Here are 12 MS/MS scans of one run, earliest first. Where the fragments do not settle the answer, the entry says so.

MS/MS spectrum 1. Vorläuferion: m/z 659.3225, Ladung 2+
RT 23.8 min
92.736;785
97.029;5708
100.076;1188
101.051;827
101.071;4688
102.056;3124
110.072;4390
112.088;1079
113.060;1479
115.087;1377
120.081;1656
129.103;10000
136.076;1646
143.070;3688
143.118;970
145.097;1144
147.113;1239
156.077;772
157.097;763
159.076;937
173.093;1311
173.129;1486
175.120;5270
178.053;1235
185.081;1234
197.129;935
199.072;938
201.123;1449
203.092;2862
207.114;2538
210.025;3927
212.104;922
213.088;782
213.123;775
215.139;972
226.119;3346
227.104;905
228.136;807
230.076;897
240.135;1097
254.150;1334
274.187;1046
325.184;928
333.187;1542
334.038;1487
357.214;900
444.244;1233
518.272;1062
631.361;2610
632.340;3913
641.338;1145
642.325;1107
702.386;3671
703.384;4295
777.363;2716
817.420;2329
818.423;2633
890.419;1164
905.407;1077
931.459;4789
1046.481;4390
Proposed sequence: ATVDNN[+0.9840]ALGQGTR
Conf.: leaning, 80%
Other candidates: ATVDNNALGQ[+0.9840]GTR, doubtful, 15%
Positional isomers that this scan does not fully resolve.
Observed mass: 1316.630 Da
Assigned peaks, assuming the first: 101.071 [Imm-Q], 112.088 [Imm-R-NH3], 145.097 [a2], 173.093 [b2], 175.120 [y1], 254.150 [b3-H2O], 333.187 [y3], 518.272 [y5], 631.361 [y6], 702.386 [y7], 817.420 [y8], 931.459 [y9], 1046.481 [y10]

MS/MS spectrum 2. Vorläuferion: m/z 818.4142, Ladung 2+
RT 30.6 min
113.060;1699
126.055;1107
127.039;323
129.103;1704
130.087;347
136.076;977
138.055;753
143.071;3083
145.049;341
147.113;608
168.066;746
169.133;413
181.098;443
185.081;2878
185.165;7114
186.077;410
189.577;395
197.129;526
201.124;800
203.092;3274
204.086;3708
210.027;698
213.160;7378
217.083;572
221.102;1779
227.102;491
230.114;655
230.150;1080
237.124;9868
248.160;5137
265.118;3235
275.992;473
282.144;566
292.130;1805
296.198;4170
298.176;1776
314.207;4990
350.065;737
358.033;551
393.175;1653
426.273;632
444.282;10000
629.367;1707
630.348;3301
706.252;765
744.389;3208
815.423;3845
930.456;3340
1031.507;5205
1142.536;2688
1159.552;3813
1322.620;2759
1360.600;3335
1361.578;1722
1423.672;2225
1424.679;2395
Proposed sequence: LVTYQTDAN[+0.9840]GQPVTK
Conf.: leaning, 75%
Other candidates: LVTYQTDANGQ[+0.9840]PVTK, doubtful, 25%
Positional isomers that this scan does not fully resolve.
Observed mass: 1634.814 Da
Assigned peaks, assuming the first: 129.103 [y1-H2O], 130.087 [y1-NH3], 136.076 [Imm-Y], 147.113 [y1], 169.133 [internal PV-CO], 185.165 [a2], 197.129 [internal PV], 201.124 [internal VT], 213.160 [b2], 217.083 [internal TD], 230.114 [internal QT], 230.150 [y2-H2O], 237.124 [internal TY-CO], 248.160 [y2], 265.118 [internal TY], 292.130 [internal YQ], 296.198 [b3-H2O], 298.176 [internal PVT], 314.207 [b3], 393.175 [internal TYQ], 426.273 [y4-H2O], 444.282 [y4], 629.367 [y6], 744.389 [y7], 815.423 [y8], 930.456 [y9], 1031.507 [y10], 1142.536 [y11-NH3], 1159.552 [y11], 1322.620 [y12], 1423.672 [y13], 1424.679 [y13 isotope]

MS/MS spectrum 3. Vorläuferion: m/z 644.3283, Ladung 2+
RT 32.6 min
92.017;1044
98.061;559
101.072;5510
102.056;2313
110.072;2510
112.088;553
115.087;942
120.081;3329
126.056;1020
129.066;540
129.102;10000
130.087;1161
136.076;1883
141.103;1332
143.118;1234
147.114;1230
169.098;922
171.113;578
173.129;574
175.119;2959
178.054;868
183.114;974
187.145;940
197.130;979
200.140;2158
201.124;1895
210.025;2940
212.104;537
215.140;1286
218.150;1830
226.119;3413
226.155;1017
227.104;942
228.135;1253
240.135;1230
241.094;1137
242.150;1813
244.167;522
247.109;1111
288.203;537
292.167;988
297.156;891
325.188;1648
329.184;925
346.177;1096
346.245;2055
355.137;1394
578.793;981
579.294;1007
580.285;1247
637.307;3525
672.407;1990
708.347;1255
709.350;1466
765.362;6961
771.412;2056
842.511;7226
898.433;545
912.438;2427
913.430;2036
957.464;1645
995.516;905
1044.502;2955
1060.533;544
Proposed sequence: GAISGEFDYKAK selected as M+2
Conf.: confident, 99%
Chemical formula: C58H88N14O19; Observed mass: 1286.642 Da (M+2 peak)
Assigned peaks: 101.072 [a2], 102.056 [Imm-E], 120.081 [Imm-F], 129.066 [b2], 129.102 [y1-H2O], 130.087 [y1-NH3], 136.076 [Imm-Y], 147.114 [y1], 200.140 [y2-H2O], 201.124 [y2-NH3], 218.150 [y2], 242.150 [b3], 329.184 [b4], 346.245 [y3], 579.294 [y10++], 771.412 [y6], 957.464 [y8], 1044.502 [y9]

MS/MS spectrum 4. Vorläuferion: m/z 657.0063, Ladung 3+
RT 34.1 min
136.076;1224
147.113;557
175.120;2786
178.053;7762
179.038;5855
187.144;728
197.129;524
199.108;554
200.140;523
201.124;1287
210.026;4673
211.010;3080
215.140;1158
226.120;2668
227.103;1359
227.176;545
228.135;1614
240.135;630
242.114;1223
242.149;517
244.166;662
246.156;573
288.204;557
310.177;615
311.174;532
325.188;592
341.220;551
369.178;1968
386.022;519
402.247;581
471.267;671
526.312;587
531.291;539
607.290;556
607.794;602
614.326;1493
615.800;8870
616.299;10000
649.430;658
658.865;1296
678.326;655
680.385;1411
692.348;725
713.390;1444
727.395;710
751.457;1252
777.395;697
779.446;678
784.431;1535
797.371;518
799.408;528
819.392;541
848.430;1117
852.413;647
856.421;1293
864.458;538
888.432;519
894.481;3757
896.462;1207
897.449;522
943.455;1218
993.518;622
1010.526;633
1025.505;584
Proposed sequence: LRQQPGVDPEAVM[+15.9949]EGVAR selected as M+1
Conf.: confident, 99%
Chemical formula: C82H138N26O28S; Observed mass: 1967.997 Da (M+1 peak)
Assigned peaks: 175.120 [y1], 246.156 [y2], 402.247 [y4], 526.312 [b4], 531.291 [y5], 614.326 [y6-CH4SO], 678.326 [y6], 680.385 [b6], 777.395 [y7], 784.431 [y8-CH4SO], 848.430 [y8], 894.481 [b8], 897.449 [b17++], 1010.526 [y10-CH4SO]

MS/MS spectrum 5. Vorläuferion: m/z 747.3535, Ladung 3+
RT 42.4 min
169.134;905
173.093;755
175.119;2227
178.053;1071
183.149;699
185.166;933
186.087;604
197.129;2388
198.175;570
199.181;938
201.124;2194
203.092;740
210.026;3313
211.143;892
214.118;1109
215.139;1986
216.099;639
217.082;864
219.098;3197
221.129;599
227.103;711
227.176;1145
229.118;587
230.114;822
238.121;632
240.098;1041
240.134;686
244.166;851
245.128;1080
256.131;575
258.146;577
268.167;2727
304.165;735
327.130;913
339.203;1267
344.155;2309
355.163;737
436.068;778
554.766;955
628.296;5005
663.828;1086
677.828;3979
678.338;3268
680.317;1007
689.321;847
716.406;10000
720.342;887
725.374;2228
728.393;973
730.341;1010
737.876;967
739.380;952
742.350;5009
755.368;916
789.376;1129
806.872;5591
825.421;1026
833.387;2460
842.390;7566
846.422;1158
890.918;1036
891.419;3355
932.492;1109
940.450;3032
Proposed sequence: GRN[+0.9840]HVAGGTEQFVEEAPVAAAE
Conf.: tentative, 55%
Other candidates: GRNHVAGGTEQ[+0.9840]FVEEAPVAAAE, doubtful, 30%
Positional isomers that this scan does not fully resolve.
Observed mass: 2239.039 Da
Assigned peaks, assuming the first: 186.087 [internal AGG], 214.118 [internal AAA], 216.099 [internal GGT], 219.098 [y2], 268.167 [internal APV], 339.203 [internal APVA], 554.766 [b11++], 628.296 [b12++], 677.828 [b13++], 742.350 [b14++], 806.872 [b15++], 842.390 [b16++], 890.918 [b17++], 940.450 [b18++]

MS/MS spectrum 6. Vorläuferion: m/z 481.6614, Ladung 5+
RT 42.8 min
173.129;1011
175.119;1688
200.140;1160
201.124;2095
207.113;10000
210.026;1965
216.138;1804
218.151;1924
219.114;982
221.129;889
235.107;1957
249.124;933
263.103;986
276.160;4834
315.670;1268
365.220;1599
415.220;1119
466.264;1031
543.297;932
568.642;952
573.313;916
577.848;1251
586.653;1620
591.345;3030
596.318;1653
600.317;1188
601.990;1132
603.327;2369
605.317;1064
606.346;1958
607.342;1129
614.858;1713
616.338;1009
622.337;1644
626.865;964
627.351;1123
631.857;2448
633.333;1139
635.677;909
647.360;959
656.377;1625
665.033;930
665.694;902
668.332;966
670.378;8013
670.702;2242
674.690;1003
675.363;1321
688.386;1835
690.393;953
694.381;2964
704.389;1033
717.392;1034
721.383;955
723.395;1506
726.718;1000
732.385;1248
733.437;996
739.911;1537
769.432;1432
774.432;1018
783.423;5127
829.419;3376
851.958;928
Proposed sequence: AYSAADVVRLRGSVQPEHTFAK selected as M+2
Conf.: fairly confident, 90%
Chemical formula: C106H168N32O32; Observed mass: 2403.271 Da (M+2 peak)
Assigned peaks: 200.140 [y2-H2O], 201.124 [y2-NH3], 207.113 [a2], 218.151 [y2], 235.107 [b2], 365.220 [y3], 415.220 [y7++], 466.264 [y4], 603.327 [y5], 670.702 [y18+++], 694.381 [y19+++], 723.395 [b14++], 829.419 [y7]

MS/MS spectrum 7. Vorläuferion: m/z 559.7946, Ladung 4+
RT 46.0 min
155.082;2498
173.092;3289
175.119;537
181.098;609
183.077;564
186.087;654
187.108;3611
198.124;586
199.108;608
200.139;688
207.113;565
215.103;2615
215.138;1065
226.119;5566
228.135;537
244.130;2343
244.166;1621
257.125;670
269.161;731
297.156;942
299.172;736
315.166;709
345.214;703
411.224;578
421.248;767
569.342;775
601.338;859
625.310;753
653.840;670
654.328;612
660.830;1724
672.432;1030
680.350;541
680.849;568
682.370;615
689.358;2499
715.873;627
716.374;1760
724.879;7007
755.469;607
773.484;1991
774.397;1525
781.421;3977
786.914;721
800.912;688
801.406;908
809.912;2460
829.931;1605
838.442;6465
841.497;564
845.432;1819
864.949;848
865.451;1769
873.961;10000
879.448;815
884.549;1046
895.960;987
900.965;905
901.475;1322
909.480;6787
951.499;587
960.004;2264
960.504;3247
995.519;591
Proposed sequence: ATAATAANLAAFEERRAELEK selected as M+3
Conf.: confident, 99%
Chemical formula: C95H157N29O33; Observed mass: 2235.149 Da (M+3 peak)
Assigned peaks: 155.082 [b2-H2O], 173.092 [b2], 186.087 [internal AN], 200.139 [internal NL-CO], 226.119 [b3-H2O], 228.135 [internal NL], 244.130 [b3], 257.125 [internal AAN], 297.156 [b4-H2O], 299.172 [internal ANL], 315.166 [b4], 653.840 [y10++], 654.328 [b8-H2O], 680.350 [y11-H2O++], 680.849 [y11-NH3++], 689.358 [y11++], 715.873 [y12-H2O++], 716.374 [y12-H2O++ isotope], 724.879 [y12++], 781.421 [y13++], 829.931 [y14-NH3++], 838.442 [y14++], 864.949 [y15-H2O++], 865.451 [y15-NH3++], 873.961 [y15++], 900.965 [y16-NH3++], 909.480 [y16++], 951.499 [y17-NH3++], 960.004 [y17++], 960.504 [y17++ isotope], 995.519 [y18++]

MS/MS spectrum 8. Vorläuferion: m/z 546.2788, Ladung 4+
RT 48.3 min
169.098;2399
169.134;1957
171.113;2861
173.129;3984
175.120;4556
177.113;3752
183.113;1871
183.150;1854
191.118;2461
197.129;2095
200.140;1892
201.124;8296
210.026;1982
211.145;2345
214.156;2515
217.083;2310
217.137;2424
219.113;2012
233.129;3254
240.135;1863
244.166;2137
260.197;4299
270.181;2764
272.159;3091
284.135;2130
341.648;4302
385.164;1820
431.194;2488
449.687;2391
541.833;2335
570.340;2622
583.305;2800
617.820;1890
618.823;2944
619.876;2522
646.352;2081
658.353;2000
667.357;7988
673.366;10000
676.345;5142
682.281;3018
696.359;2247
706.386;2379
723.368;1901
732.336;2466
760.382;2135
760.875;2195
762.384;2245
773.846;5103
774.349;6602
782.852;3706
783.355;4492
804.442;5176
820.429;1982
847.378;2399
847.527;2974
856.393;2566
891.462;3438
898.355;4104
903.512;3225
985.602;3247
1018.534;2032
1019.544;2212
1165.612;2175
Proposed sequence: HRSADDSELSVHETFPLLK selected as M+1
Conf.: leaning, 80%
Observed mass: 2181.086 Da (M+1 peak)
Assigned peaks: 260.197 [y2], 284.135 [b5++], 341.648 [b6++], 385.164 [b7++], 449.687 [b8++], 682.281 [b6], 732.336 [b13++], 773.846 [b14-H2O++], 774.349 [b14-NH3++], 782.852 [b14++], 783.355 [b14++ isotope], 847.378 [b15-H2O++], 856.393 [b15++], 898.355 [b8]

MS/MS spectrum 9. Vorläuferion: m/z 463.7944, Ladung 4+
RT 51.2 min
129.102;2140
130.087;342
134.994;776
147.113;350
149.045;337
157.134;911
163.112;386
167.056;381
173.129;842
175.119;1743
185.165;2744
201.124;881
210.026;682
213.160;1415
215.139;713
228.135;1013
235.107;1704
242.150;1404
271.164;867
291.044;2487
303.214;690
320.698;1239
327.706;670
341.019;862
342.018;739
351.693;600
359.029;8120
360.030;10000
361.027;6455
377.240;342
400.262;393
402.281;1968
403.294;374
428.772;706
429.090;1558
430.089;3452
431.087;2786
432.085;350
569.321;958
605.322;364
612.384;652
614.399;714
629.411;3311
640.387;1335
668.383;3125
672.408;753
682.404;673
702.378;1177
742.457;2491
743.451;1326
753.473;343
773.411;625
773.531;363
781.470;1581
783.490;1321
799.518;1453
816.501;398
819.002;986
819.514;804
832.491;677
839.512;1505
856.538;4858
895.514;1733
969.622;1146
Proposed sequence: VLANNRLVIGGLNLVKR selected as M+3
Conf.: confident, 99%
Chemical formula: C82H149N27O21; Observed mass: 1851.148 Da (M+3 peak)
Assigned peaks: 175.119 [y1], 185.165 [a2], 213.160 [b2], 228.135 [internal IGG], 303.214 [y2], 400.262 [y7++], 402.281 [y3], 428.772 [y8++], 612.384 [y5-NH3], 629.411 [y5], 640.387 [a6], 668.383 [b6], 753.473 [a7], 781.470 [b7], 783.490 [y14++], 799.518 [y7], 819.002 [y15++], 839.512 [y8-NH3], 856.538 [y8], 969.622 [y9]

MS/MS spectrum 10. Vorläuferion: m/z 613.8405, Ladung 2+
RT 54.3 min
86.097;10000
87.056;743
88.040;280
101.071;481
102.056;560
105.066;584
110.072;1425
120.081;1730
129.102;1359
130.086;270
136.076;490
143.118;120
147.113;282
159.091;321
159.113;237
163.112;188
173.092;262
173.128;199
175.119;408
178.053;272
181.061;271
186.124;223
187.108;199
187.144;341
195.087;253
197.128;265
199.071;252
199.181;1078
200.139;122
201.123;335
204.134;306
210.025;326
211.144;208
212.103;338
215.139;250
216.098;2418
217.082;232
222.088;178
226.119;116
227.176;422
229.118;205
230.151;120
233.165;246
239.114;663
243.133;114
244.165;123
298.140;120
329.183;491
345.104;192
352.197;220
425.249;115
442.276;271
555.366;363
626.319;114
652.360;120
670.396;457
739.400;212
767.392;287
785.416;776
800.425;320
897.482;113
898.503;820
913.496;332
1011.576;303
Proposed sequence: SQIIN[+0.9840]DLPLGR
Conf.: confident, 99%
Chemical formula: C53H91N15O18; Observed mass: 1225.666 Da
Assigned peaks: 86.097 [Imm-L/I], 88.040 [Imm-D], 101.071 [Imm-Q], 175.119 [y1], 199.071 [b2-NH3], 199.181 [internal II-CO], 201.123 [internal IN[+0.9840]-CO], 211.144 [internal LP], 216.098 [b2], 227.176 [internal II], 229.118 [internal IN[+0.9840]], 329.183 [b3], 425.249 [y4-NH3], 442.276 [y4], 555.366 [y5], 670.396 [y6], 767.392 [b7-H2O], 785.416 [b7], 898.503 [y8], 1011.576 [y9]

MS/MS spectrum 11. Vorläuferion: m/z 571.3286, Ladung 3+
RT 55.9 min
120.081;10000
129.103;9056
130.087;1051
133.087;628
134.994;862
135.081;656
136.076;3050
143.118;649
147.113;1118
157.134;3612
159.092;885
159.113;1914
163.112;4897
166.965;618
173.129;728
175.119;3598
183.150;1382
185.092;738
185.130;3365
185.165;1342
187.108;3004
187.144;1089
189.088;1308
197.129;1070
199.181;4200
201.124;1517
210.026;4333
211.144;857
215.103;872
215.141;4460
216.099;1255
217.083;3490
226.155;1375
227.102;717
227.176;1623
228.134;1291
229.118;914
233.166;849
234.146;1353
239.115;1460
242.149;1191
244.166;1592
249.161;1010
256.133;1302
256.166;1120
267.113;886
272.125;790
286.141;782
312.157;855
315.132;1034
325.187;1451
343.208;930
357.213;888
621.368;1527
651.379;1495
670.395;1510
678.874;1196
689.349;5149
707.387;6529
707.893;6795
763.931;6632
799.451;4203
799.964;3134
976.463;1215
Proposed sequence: IAIGDVIARIPQETSK selected as M+1
Conf.: confident, 99%
Chemical formula: C75H131N21O24; Observed mass: 1710.964 Da (M+1 peak)
Assigned peaks: 129.103 [y1-H2O], 130.087 [y1-NH3], 147.113 [y1], 157.134 [a2], 159.092 [y3-H2O++], 185.130 [b2], 234.146 [y2], 242.149 [internal AIG], 272.125 [internal GDV], 286.141 [internal IGD], 621.368 [y11++], 678.874 [y12++], 689.349 [y6], 707.387 [y13++], 707.893 [y13++ isotope], 763.931 [y14++], 799.451 [y15++]

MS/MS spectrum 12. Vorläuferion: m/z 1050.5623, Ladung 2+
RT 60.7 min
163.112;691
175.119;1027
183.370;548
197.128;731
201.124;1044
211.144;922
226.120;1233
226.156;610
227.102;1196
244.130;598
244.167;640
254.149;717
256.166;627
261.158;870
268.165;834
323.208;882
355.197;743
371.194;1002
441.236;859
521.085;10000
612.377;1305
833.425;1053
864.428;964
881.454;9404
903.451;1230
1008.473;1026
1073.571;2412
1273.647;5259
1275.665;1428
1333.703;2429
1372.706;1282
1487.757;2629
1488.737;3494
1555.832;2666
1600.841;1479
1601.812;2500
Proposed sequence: AALDKLDVAEGLAELEGSAAR selected as M+1
Conf.: fairly confident, 90%
Chemical formula: C89H151N25O33; Observed mass: 2099.110 Da (M+1 peak)
Assigned peaks: 175.119 [y1], 256.166 [b3], 371.194 [b4], 612.377 [b6], 903.451 [y9], 1073.571 [y11], 1273.647 [y13], 1372.706 [y14], 1487.757 [y15], 1600.841 [y16]

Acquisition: The digest was prepared with trypsin. MS2 spectra: HCD, acquired on Q Exactive HF.